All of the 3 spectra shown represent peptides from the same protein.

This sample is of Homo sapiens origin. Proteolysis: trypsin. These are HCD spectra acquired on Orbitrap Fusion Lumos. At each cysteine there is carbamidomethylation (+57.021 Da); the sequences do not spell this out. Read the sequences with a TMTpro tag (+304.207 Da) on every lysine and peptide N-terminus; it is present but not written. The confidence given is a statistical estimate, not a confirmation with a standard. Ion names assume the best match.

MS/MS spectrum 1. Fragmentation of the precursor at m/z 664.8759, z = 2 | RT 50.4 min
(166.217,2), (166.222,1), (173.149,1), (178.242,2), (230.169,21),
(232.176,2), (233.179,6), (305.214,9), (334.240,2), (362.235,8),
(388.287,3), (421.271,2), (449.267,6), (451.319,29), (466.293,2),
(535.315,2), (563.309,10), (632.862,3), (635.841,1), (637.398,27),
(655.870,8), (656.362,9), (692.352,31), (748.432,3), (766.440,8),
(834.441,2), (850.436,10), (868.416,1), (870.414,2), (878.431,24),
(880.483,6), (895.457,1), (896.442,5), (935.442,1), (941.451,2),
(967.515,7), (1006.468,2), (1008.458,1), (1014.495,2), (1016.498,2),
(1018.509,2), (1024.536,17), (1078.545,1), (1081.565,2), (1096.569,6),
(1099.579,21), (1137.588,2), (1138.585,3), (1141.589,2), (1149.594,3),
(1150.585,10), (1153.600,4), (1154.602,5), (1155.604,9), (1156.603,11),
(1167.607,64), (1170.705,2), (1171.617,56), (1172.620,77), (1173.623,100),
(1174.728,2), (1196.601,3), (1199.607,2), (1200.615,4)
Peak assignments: 451.319 -> y1 +K; 637.398 -> y2 +W; 766.440 -> y3 +E; 880.483 -> y5 +GG; 967.515 -> y6 +S; 362.235 -> b1 +G; 449.267 -> b2 +S; 563.309 -> b4 +GG; 692.352 -> b5 +E; 878.431 -> b6 +W; 748.432 -> y3-H2O; 334.240 -> a1; 421.271 -> a2; 535.315 -> a4; 850.436 -> a6; 655.870 -> parent-H2O²⁺; 656.362 -> parent-NH3²⁺; 305.214 -> intact tag
Suggested sequence: GSGGEWK 98%

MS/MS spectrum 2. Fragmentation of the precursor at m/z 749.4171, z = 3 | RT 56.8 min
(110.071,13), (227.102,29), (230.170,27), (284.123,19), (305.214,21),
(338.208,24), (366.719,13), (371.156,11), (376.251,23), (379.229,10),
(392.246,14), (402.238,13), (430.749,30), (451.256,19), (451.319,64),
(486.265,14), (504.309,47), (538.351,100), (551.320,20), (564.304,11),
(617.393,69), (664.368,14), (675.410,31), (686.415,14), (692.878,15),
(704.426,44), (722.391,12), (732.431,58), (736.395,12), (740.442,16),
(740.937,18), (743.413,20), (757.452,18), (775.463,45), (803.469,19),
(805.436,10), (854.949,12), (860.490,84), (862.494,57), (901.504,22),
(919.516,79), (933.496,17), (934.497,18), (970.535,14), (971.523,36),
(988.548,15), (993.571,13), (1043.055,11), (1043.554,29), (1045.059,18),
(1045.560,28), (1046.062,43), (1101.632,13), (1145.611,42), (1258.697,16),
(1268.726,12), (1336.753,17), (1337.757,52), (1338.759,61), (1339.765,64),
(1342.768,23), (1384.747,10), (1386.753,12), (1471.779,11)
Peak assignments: 451.319 -> y1 +K; 538.351 -> y2 +S; 675.410 -> y3 +H; 338.208 -> y3²⁺; 732.431 -> y4 +G; 366.719 -> y4²⁺; 803.469 -> y5 +A; 402.238 -> y5²⁺; 860.490 -> y6 +G; 430.749 -> y6²⁺; 988.548 -> y7 +Q; 1101.632 -> y8 +L; 551.320 -> y8²⁺; 664.368 -> y10²⁺ +PE; 1384.747 -> y11 +G; 692.878 -> y11²⁺; 1471.779 -> y12 +S; 736.395 -> y12²⁺; 376.251 -> b1 +A; 504.309 -> b3 +GA; 617.393 -> b4 +I; 704.426 -> b5 +S; 775.463 -> b6 +A; 862.494 -> b7 +S; 919.516 -> b8 +G; 1145.611 -> b10 +PE; 1258.697 -> b11 +L; 1386.753 -> b12 +Q; 854.949 -> b16²⁺; 970.535 -> y7-H2O; 971.523 -> y7-NH3; 486.265 -> y7-NH3²⁺; 686.415 -> b5-H2O; 757.452 -> b6-H2O; 901.504 -> b8-H2O; 743.413 -> parent-H2O³⁺; 227.102 -> internal-PE; 284.123 -> internal-GPE; 371.156 -> internal-SGPE; 110.071 -> immonium H; 305.214 -> intact tag
Suggested sequence: AGAISASGPELQGAGHSK 99%

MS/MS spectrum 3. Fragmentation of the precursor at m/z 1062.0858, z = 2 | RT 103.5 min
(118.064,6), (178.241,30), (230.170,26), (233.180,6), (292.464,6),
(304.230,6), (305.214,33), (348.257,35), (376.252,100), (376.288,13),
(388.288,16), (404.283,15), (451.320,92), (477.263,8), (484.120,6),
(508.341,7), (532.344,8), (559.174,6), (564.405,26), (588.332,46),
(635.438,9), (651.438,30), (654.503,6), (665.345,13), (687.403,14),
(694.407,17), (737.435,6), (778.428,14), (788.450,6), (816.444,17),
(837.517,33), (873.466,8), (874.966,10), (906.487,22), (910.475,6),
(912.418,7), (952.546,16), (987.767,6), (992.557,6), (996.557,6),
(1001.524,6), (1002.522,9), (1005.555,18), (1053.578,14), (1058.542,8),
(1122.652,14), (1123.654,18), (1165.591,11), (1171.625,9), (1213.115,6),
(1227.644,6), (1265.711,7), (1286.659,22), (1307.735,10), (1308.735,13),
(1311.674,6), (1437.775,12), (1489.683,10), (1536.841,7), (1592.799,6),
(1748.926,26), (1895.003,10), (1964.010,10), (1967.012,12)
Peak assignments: 451.320 -> y1 +K; 564.405 -> y2 +L; 651.438 -> y3 +S; 837.517 -> y4 +W; 952.546 -> y5 +D; 1122.652 -> y7 +GL; 1307.735 -> y9 +GQ; 376.252 -> b1 +A; 588.332 -> b3 +PD; 687.403 -> b4 +V; 816.444 -> b5 +E; 873.466 -> b6 +G; 1001.524 -> b7 +Q; 1058.542 -> b8 +G; 1171.625 -> b9 +L; 1286.659 -> b10 +D; 348.257 -> a1; 788.450 -> a5; 1053.578 -> parent-NH3²⁺; 305.214 -> intact tag; 1123.654 -> y7+i; 1308.735 -> y9+i
Suggested sequence: APDVEGQGLDWSLK 99%

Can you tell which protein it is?
Neuroblast differentiation-associated protein AHNAK (AHNAK, Q09666).